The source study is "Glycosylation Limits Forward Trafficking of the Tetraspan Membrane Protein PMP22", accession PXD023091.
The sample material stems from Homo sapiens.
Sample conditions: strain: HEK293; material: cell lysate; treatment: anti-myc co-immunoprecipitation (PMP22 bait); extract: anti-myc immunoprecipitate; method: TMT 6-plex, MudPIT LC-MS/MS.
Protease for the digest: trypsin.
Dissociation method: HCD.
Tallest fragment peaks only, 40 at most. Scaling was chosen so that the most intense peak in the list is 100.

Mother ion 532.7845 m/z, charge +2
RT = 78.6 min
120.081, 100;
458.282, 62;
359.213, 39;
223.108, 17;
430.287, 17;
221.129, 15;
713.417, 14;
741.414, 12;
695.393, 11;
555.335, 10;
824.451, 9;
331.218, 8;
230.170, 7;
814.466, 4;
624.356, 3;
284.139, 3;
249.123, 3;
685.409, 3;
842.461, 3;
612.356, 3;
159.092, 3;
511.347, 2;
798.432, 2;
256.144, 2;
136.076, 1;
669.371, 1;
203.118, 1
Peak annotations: 120.081 -> Imm-F | 458.282 -> b2+ | 359.213 -> b1+ | 223.108 -> y2+ | 430.287 -> a2+ | 221.129 -> internal TF-CO | 713.417 -> a4+ | 741.414 -> b4+ | 555.335 -> b3+ | 824.451 -> b5-H2O+ | 331.218 -> a1+ | 230.170 -> cleaved tag | 814.466 -> a5+ | 284.139 -> internal PW | 249.123 -> internal TF | 842.461 -> b5+ | 159.092 -> Imm-W | 256.144 -> internal PW-CO
Candidate peptides:
1. [TMT6plex]-EVPWTFG - 0.95
Modifications: a TMT 6/10/11-plex tag on the N-terminus
Molecular formula: C49[13C]4H74N9[15N]O13
Precursor error: +0.3 ppm
Share of listed intensity explained: 92%
Bond coverage: 5 of 6
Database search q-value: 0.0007
Observed mass: 1063.554 Da
Residues whose order the peaks leave open: F6-G7